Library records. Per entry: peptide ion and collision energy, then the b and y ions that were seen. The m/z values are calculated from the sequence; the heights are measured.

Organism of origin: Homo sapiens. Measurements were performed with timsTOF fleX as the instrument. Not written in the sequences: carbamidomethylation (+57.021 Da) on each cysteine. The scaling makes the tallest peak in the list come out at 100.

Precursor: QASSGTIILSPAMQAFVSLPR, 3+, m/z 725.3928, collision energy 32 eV
272.172 / 41 <y(2)+>
385.256 / 31 <y(3)+>
431.188 / 23 <b(5)+>
459.264 / 45 <y(8)++>
472.288 / 58 <y(4)+>
524.784 / 46 <y(9)++>
532.236 / 35 <b(6)+>
571.356 / 48 <y(5)+>
608.829 / 53 <y(11)++>
645.320 / 100 <b(7)+>
652.345 / 54 <y(12)++>
708.887 / 18 <y(13)++>
718.425 / 44 <y(6)+>
758.404 / 49 <b(8)+>
765.429 / 37 <y(14)++>
789.462 / 92 <y(7)+>
871.488 / 45 <b(9)+>
872.495 / 34 <y(16)++>
917.520 / 24 <y(8)+>
944.522 / 33 <y(18)++>
958.520 / 65 <b(10)+>
988.038 / 40 <y(19)++>
1048.561 / 30 <y(9)+>
1055.573 / 15 <b(11)+>
1119.598 / 49 <y(10)+>
1126.610 / 57 <b(12)+>
1216.651 / 33 <y(11)+>
1257.651 / 32 <b(13)+>
1303.683 / 33 <y(12)+>
1456.746 / 16 <b(15)+>

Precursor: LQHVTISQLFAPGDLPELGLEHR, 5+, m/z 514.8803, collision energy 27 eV
441.220 / 43 <y(3)+>
532.298 / 80 <y(9)++>
554.305 / 30 <y(4)+>
579.325 / 23 <b(5)+>
611.326 / 48 <y(5)+>
618.323 / 80 <y(11)++>
666.849 / 100 <y(12)++>
692.409 / 36 <b(6)+>
724.410 / 42 <y(6)+>
853.453 / 48 <y(7)+>
907.500 / 51 <b(8)+>
950.505 / 96 <y(8)+>
1178.616 / 57 <y(10)+>

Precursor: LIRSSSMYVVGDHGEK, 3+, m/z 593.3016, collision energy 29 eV
420.714 / 41 <y(8)++>
469.742 / 48 <b(8)++>
519.276 / 54 <b(9)++>
567.766 / 49 <y(10)++>
597.321 / 29 <b(11)++>
741.353 / 100 <y(7)+>
775.413 / 80 <b(7)+>
840.421 / 68 <y(8)+>
938.476 / 30 <b(8)+>
1003.484 / 54 <y(9)+>

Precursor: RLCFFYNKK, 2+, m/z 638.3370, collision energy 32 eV
270.192 / 24 <b(2)+>
275.208 / 37 <y(2)+>
389.251 / 21 <y(3)+>
430.223 / 19 <b(3)+>
552.314 / 18 <y(4)+>
577.292 / 50 <b(4)+>
699.382 / 23 <y(5)+>
724.360 / 100 <b(5)+>
846.451 / 9 <y(6)+>
887.423 / 79 <b(6)+>
1001.466 / 47 <b(7)+>
1006.482 / 9 <y(7)+>
1119.566 / 12 <y(8)+>
1129.561 / 46 <b(8)+>

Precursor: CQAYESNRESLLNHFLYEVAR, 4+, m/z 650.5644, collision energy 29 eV
289.096 / 85 <b(2)+>
360.134 / 21 <b(3)+>
523.197 / 100 <b(4)+>
637.330 / 36 <y(5)+>
897.483 / 41 <y(7)+>